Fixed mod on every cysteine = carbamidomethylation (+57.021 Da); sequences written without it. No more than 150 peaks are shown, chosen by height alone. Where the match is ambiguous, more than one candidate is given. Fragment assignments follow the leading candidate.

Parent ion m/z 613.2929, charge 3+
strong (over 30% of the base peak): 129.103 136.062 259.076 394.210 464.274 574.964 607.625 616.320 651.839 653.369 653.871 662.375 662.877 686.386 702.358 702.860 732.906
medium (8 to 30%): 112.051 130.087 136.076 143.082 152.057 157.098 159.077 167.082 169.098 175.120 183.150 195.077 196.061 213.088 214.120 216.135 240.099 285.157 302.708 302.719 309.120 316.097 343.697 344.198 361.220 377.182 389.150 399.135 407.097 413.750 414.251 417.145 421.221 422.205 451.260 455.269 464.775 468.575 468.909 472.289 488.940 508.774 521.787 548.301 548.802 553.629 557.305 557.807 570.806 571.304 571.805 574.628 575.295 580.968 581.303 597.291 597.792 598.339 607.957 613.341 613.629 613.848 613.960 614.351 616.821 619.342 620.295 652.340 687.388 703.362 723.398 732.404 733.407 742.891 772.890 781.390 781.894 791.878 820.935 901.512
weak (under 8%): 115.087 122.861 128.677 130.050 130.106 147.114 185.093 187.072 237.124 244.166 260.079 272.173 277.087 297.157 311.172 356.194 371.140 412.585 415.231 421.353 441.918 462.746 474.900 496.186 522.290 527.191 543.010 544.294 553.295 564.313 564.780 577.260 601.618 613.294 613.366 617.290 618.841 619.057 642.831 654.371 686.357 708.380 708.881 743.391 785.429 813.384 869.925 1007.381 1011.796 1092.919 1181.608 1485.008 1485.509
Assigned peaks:
ion	m/z
y1 +R	175.120
y4 +PVT	472.289
y7^2+ +PTR	413.750
y8^2+ +T	464.274
y9^2+ +D	521.787
y10^2+ +A	557.305
y12^2+ +PL	662.375
y14^2+ +GT(ph)	781.390
b2 +EM(ox)	277.087
y10-18^2+	548.301
y12-18^2+	653.369
y14-98^2+	732.404
b2-64	213.088
b2-18	259.076
b3-18	316.097
b4-98	417.145
parent^3+	613.294
b2-18 isotope	260.079
y7^2+ isotope	414.251
y8^2+ isotope	464.775
y9^2+ isotope	522.290
y10-18^2+ isotope	548.802
y10^2+ isotope	557.807
parent^3+ isotope	613.629
parent^3+ 2nd isotope	613.960
y12^2+ isotope	662.877
y14-98^2+ isotope	732.906
y14-98^2+ 2nd isotope	733.407
Candidate peptides:
#1 EM(ox)GT(ph)PLADTPTRPVTR: 0.80
#2 EM(ox)GTPLADT(ph)PTRPVTR: 0.20
Species: Homo sapiens
Precursor neutral mass: 1836.857 Da

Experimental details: Organism: Homo sapiens. Recorded for this sample: material: brain tissue, perirhinal cortex; clinical group: Alzheimer's disease (Braak stage III-IV); extract: Fe(III)-IMAC phosphopeptide enrichment. Protein digestion was performed with trypsin. Run on Q Exactive HF, fragmented with HCD.